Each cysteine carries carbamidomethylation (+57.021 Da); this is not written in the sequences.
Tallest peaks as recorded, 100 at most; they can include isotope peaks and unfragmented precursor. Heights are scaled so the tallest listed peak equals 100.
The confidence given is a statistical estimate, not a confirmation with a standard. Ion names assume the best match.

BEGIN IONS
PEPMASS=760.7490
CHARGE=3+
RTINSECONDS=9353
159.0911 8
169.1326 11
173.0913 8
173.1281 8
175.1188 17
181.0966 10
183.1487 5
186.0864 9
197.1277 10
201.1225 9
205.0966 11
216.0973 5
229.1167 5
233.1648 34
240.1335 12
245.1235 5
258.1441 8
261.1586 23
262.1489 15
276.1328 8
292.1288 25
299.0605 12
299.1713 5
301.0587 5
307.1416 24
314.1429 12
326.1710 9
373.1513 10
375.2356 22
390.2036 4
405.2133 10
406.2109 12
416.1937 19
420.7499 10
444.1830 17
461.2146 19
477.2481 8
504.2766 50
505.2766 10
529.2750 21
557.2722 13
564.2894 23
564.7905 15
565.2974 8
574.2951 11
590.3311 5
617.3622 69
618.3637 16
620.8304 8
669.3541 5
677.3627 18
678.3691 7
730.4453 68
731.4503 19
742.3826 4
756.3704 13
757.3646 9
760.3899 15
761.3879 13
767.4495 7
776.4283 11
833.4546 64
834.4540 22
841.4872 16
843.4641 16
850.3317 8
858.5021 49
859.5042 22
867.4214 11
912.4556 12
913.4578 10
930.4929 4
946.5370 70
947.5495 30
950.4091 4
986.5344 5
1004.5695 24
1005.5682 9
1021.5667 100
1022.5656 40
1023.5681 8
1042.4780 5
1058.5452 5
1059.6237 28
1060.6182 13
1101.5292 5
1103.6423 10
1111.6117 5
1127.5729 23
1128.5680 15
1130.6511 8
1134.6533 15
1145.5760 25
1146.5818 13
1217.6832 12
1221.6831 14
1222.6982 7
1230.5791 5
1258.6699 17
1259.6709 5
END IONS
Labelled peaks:
175.1188 y1 +R
262.1489 y2 +S
375.2356 y3 +I
504.2766 y4 +E
617.3622 y5 +I
730.4453 y6 +L
858.5021 y7 +Q
1021.5667 y8 +Y
1134.6533 y9 +I
1221.6831 y10 +S
261.1586 b2 +LF
390.2036 b3 +E
843.4641 b7
930.4929 b8 +S
1058.5452 b9 +Q
1145.5760 b10 +S
1258.6699 b11 +I
245.1235 y2-NH3
841.4872 y7-NH3
420.7499 y7-H2O++
299.1713 b5-H2O++
1127.5729 b10-H2O
564.2894 b10-H2O++
620.8304 b11-H2O++
233.1648 a2
173.1281 int(SI-CO)
201.1225 int(SI)
216.0973 int(SQ)
229.1167 int(LD)
240.1335 int(EK-H2O)
258.1441 int(EK)
292.1288 int(YQ)
326.1710 int(PLD)
405.2133 int(FEK)
505.2766 y4 isotope
564.7905 b10-H2O++ isotope
565.2974 b10-H2O++ 2nd isotope
618.3637 y5 isotope
731.4503 y6 isotope
859.5042 y7 isotope
1022.5656 y8 isotope
1023.5681 y8 2nd isotope
1128.5680 b10-H2O isotope
1146.5818 b10 isotope
1259.6709 b11 isotope
ID: LFEKPLDSQSIYQLIEISR via the M+1 peak
Certainty: 0.90
Chemical formula: C104H167N25O32
Theoretical neutral mass: 2278.2209 Da
Explained intensity: 55%
Bond coverage: 14 of 18
From protein: Secretogranin-2 (SCG2, P13521)
Residues: 338-356
Neutral mass: 2279.225 Da (M+1 peak)

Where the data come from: Sampled organism(s): Homo sapiens. Digest: trypsin. The method of fragmentation was HCD.